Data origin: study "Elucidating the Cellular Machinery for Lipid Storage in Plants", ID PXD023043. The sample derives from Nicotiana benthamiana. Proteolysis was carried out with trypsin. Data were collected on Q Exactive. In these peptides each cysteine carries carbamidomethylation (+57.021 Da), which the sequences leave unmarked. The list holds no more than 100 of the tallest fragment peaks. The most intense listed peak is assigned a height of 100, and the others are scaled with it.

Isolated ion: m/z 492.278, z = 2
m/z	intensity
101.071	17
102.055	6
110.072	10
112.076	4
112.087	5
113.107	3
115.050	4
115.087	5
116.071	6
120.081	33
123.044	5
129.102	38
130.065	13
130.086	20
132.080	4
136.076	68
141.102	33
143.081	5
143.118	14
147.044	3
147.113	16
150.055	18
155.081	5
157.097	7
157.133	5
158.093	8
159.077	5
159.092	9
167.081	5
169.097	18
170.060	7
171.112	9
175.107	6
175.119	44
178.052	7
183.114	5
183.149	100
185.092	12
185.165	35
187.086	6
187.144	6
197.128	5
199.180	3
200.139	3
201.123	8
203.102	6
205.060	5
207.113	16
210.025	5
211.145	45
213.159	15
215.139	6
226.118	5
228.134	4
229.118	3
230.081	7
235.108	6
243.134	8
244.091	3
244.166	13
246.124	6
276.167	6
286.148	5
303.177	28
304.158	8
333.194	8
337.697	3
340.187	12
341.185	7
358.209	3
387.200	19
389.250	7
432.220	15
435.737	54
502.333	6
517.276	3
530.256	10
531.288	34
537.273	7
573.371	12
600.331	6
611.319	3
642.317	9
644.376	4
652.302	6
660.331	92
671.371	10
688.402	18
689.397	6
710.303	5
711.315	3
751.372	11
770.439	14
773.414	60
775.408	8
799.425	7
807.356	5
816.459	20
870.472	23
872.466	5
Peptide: LPIEVEQR
Probability correct: 50%
Competing matches: LPLEVEQR [50%]
Mass alone cannot separate the I and L versions.
Observed mass: 982.541 Da
Peak annotations for the first candidate:
101.071 immonium Q
102.055 immonium E
112.087 immonium R-NH3
158.093 y1-NH3
175.119 y1
183.149 a2
211.145 b2
286.148 y2-NH3
303.177 y2
340.187 int(PIE)
432.220 y3
435.737 y7(2+)
531.288 y4
642.317 y5-H2O
660.331 y5
773.414 y6
870.472 y7
Likely interfering peptide: VIVAIENPK/2 at m/z 491.80, with y1 147.113, b2 213.159, y2 244.166, y3 358.209, y5 600.331, y6 671.371, y7 770.439